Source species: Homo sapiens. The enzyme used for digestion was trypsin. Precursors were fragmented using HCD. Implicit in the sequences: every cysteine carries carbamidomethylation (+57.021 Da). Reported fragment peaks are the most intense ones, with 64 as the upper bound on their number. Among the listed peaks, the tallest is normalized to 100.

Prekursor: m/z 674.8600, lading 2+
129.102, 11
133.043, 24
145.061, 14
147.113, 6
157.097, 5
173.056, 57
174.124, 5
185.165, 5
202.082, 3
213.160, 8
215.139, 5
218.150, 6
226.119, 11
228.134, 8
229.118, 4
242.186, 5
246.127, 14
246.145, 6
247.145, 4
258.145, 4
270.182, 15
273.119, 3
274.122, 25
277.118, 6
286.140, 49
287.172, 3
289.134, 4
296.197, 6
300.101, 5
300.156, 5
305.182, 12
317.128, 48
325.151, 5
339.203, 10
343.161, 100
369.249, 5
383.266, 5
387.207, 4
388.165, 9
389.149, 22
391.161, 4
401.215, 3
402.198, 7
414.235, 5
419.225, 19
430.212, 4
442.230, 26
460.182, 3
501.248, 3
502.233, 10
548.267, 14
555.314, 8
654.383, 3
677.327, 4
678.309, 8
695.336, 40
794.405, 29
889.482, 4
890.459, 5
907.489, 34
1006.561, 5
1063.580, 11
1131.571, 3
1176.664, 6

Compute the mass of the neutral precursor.
Neutral mass = 2 × (m/z − 1.00728) = 1347.705 Da.

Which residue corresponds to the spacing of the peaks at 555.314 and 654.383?
It works out to 99.069, which fits valine (V) (residue mass 99.068).

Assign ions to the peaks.
y1-H2O (129.102); a1 (145.061); y1 (147.113); internal GV (157.097); b1 (173.056); internal VL-CO (185.165); internal NS (202.082); internal VL (213.160); y2 (218.150); internal VF (247.145); a2 (258.145); internal LGV (270.182); internal NSA (273.119); internal FE (277.118); b2 (286.140); y3-H2O (287.172); y3 (305.182); b3-H2O (325.151); b3 (343.161); internal GVLV (369.249); internal LGVL (383.266); internal FEN (391.161); y4-H2O (401.215); y4-NH3 (402.198); a4 (414.235); y4 (419.225); b4 (442.230); y5 (548.267); b5 (555.314); b6 (654.383); y6-H2O (677.327); y6-NH3 (678.309); y6 (695.336); y7 (794.405); y8-H2O (889.482); y8-NH3 (890.459); y8 (907.489); y9 (1006.561); y10 (1063.580); b10 (1131.571); y11 (1176.664)

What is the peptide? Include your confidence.
(carb)-ELGVLVFENSAK
Match confidence: secure, 99%

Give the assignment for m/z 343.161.
The ion observed at m/z 343.161 is b3. It represents the first 3 residues (ELG), charge 1+.